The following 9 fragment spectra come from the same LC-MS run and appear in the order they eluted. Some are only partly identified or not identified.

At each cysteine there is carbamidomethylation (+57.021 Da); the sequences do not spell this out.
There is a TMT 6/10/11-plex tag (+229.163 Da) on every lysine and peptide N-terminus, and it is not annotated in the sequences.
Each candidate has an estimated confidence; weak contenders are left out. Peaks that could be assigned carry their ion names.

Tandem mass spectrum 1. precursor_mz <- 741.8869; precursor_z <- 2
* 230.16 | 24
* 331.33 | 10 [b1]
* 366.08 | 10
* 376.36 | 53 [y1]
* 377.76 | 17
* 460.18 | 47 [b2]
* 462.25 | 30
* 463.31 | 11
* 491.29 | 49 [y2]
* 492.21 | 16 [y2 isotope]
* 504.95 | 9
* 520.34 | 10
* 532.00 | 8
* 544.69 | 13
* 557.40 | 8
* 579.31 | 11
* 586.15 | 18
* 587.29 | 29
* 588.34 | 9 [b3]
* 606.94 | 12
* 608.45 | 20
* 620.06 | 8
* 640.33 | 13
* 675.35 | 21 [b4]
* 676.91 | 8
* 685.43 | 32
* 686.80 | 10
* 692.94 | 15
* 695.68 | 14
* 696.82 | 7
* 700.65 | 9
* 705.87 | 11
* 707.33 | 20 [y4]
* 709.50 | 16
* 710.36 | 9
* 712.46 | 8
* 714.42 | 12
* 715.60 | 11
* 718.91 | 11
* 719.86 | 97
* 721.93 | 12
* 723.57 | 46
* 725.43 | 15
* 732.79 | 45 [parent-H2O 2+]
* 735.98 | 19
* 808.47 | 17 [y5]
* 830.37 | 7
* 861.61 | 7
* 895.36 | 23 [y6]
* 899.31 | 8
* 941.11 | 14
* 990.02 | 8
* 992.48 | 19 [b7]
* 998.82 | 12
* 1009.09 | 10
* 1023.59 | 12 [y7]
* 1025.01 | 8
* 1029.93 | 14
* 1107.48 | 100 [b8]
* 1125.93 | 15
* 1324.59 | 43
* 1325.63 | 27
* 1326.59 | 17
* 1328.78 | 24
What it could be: {"TEQSTSEDK": "99%"}
Taxon: Mus musculus | Neutral mass: 1481.759 Da

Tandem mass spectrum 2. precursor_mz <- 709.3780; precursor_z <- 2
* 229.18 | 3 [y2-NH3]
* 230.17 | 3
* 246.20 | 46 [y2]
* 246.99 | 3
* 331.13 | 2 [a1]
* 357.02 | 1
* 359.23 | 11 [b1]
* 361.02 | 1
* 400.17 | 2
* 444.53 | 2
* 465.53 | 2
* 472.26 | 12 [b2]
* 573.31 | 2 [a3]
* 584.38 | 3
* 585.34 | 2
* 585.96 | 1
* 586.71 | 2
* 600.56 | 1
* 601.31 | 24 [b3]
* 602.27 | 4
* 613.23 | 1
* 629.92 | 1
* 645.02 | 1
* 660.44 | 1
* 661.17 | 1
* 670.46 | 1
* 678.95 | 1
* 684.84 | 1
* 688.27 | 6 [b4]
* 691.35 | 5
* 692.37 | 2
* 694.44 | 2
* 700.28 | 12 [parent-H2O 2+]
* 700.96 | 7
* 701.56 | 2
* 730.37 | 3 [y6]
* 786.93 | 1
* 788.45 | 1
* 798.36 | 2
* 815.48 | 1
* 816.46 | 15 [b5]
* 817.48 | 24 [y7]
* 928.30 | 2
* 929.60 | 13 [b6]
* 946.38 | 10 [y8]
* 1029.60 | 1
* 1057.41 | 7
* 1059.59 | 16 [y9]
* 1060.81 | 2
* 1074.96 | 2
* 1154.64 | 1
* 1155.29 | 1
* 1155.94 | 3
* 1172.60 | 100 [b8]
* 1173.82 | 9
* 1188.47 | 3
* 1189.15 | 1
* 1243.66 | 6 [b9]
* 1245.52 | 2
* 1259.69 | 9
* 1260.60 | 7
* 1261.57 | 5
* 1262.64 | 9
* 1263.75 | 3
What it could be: {"ELESQLQDAR": "99%"}
Neutral mass: 1416.741 Da

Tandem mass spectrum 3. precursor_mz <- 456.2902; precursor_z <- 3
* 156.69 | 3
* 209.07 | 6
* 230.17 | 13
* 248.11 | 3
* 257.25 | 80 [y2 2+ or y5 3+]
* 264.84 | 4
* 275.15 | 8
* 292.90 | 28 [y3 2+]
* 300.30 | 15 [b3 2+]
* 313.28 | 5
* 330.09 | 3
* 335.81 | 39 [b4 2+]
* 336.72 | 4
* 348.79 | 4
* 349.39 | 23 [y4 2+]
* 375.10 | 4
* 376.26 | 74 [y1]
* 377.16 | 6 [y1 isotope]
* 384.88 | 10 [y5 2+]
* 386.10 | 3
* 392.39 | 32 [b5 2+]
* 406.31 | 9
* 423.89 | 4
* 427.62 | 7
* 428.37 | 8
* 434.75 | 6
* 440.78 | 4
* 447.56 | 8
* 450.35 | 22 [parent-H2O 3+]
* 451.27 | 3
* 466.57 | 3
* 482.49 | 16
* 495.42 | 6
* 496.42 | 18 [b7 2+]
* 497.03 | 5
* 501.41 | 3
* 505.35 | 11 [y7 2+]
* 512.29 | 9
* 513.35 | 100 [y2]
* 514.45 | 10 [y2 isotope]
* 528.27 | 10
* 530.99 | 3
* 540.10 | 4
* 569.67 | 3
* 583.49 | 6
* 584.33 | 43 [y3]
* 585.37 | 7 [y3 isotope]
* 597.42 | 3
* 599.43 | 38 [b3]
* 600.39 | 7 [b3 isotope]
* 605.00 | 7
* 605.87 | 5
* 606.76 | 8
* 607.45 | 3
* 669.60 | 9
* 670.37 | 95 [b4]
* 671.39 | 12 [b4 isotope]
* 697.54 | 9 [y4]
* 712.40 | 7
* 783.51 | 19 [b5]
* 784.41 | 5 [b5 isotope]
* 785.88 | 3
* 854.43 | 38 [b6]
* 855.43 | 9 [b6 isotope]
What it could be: {"QIQALAHK": "25%", "QIQAALHK": "25%", "QLQAALHK": "25%", "another sequence or form": "25%"}
Neutral mass: 1365.849 Da

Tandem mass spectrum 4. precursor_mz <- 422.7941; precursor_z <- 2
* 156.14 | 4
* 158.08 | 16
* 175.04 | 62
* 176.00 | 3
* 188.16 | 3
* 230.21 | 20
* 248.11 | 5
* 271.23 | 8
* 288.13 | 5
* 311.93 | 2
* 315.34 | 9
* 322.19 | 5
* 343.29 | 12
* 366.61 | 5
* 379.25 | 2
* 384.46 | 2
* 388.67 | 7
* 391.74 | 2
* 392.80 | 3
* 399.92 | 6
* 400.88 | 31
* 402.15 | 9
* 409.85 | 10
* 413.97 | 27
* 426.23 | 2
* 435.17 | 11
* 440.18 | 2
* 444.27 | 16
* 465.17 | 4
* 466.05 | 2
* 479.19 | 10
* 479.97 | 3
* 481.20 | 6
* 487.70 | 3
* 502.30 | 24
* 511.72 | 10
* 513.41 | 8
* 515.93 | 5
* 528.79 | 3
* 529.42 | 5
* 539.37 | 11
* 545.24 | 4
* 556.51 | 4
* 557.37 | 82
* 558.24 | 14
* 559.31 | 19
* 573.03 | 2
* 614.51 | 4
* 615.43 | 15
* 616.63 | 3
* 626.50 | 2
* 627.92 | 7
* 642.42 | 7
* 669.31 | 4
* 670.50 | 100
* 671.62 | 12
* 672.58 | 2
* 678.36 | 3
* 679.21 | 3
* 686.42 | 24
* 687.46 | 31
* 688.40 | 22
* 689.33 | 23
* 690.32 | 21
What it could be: unidentified
Neutral mass: 843.574 Da

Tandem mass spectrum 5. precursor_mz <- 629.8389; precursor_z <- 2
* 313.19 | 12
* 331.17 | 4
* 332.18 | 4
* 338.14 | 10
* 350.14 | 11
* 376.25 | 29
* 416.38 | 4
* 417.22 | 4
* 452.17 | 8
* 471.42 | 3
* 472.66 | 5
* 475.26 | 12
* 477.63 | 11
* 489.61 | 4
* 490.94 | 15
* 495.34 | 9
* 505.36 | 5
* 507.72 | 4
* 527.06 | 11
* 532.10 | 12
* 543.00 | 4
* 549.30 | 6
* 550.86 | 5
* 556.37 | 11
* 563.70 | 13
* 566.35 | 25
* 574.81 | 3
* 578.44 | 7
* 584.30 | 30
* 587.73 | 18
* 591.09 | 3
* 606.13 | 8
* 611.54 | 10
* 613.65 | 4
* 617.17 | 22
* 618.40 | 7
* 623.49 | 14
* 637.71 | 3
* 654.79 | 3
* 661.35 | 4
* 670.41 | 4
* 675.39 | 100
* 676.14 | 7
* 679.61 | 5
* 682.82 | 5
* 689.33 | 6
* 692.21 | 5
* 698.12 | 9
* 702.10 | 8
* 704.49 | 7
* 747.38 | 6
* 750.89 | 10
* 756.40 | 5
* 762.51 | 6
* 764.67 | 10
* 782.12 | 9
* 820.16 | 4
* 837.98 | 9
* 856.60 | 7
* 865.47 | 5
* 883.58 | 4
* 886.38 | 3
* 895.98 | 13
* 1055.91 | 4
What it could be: not identified
Neutral mass: 1257.663 Da

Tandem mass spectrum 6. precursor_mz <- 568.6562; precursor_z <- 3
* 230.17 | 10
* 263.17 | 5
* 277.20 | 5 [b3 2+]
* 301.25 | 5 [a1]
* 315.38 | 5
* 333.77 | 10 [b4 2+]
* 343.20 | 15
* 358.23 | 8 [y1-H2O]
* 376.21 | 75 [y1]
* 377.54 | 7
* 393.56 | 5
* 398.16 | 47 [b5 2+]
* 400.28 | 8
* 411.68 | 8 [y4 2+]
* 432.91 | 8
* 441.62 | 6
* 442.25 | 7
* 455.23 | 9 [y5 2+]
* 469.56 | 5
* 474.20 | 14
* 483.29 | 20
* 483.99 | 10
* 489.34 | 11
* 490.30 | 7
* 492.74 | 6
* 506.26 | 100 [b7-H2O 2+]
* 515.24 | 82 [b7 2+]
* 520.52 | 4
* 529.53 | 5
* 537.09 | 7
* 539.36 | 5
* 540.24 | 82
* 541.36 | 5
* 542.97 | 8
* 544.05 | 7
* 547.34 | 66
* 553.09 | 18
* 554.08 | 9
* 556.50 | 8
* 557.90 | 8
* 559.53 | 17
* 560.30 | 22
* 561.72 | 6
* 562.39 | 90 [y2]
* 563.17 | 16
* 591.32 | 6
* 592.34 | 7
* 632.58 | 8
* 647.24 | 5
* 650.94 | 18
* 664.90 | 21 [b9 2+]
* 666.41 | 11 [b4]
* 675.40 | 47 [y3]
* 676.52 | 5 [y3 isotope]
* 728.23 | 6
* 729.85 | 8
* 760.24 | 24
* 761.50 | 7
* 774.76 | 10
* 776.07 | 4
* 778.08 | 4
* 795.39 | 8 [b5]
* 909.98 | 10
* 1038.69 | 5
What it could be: {"VSHLESM(+15.99)LWK": "99%"}
Taxon: Mus musculus | Neutral mass: 1702.947 Da

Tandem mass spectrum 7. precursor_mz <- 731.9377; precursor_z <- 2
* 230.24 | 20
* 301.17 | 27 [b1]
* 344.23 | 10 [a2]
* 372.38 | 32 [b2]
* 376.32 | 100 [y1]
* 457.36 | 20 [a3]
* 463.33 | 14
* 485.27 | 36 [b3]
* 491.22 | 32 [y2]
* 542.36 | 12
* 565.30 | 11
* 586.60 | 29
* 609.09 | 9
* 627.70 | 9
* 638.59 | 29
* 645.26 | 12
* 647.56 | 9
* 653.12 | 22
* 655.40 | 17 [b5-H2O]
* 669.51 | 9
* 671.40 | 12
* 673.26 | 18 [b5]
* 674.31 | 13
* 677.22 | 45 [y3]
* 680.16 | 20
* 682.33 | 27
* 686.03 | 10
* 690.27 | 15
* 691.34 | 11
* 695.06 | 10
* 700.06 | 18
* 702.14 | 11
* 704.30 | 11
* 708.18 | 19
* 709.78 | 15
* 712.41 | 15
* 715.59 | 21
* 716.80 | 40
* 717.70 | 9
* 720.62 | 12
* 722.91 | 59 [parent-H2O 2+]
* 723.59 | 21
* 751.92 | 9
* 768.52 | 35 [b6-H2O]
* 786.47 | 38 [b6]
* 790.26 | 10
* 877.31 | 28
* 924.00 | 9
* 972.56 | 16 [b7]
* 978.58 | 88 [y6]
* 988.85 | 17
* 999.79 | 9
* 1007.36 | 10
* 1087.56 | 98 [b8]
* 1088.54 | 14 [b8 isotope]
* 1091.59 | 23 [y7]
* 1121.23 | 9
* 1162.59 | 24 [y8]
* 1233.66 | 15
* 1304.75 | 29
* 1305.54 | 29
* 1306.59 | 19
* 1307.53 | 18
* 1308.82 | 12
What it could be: {"AAITSIWDK": "99%"}
Neutral mass: 1461.861 Da

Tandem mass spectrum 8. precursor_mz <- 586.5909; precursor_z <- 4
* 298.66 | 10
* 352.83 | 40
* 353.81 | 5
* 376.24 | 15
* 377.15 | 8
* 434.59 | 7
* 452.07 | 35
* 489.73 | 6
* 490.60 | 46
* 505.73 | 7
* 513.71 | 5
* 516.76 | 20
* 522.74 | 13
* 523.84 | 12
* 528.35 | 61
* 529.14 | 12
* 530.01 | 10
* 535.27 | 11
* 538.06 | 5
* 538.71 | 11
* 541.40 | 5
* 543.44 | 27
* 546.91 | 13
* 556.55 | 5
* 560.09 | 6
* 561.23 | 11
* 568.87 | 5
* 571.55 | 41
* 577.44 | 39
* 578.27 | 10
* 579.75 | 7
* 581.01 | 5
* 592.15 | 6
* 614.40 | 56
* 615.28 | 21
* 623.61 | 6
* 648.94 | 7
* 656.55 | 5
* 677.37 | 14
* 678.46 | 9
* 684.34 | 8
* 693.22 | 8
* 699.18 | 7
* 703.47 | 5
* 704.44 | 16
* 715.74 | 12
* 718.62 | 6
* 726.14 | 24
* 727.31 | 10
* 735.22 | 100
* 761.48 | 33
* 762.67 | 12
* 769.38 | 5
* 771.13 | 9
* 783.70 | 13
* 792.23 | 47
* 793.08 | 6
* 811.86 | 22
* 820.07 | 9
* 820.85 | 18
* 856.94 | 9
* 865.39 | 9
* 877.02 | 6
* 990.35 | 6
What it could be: no confident match
Neutral mass: 2342.334 Da

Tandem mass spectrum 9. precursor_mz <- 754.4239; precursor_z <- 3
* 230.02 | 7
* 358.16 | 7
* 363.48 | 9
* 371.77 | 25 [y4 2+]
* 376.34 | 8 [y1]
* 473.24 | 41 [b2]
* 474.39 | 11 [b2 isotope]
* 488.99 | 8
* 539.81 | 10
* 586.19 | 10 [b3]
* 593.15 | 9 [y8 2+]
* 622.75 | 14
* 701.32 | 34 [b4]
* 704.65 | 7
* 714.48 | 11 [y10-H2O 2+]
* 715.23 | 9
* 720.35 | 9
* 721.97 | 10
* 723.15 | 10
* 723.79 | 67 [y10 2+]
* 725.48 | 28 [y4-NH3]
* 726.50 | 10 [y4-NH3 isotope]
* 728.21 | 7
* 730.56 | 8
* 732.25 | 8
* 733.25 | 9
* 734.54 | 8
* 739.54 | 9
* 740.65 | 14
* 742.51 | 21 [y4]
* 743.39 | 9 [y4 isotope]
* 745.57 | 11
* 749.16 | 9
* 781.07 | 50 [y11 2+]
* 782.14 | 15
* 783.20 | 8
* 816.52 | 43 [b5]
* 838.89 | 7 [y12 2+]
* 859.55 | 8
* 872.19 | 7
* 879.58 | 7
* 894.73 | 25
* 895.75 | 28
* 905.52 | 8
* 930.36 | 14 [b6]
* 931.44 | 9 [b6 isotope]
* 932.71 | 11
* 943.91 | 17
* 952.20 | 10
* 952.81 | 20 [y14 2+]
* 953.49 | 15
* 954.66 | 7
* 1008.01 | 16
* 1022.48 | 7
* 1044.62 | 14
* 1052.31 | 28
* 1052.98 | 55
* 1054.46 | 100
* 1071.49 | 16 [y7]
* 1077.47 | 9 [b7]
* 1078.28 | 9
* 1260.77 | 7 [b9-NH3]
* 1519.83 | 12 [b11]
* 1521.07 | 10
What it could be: {"QDLDDNFISLEPLRK": "99%"}
Taxon: Mus musculus | Neutral mass: 2260.250 Da

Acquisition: Species in the dataset: Homo sapiens and Mus musculus. Sorted reticulocytes lysed in urea, reduced/alkylated, chloroform-methanol precipitated, Trypsin/LysC digested, TMT labeled, pooled, basic pH reversed-phase fractionated (12 fractions), nanoLC on Accucore C18, Orbitrap Lumos/Ascend with FAIMS in SPS-MS3 mode. Experimental condition: material: sorted blood reticulocytes; method: TMT multiplexed, SPS-MS3 with FAIMS; fraction: BPRP fraction 05. Proteins were proteolysed with trypsin. The technique used to fragment the peptides was CID. Low-resolution MS/MS; allow 0.5 m/z on fragment masses.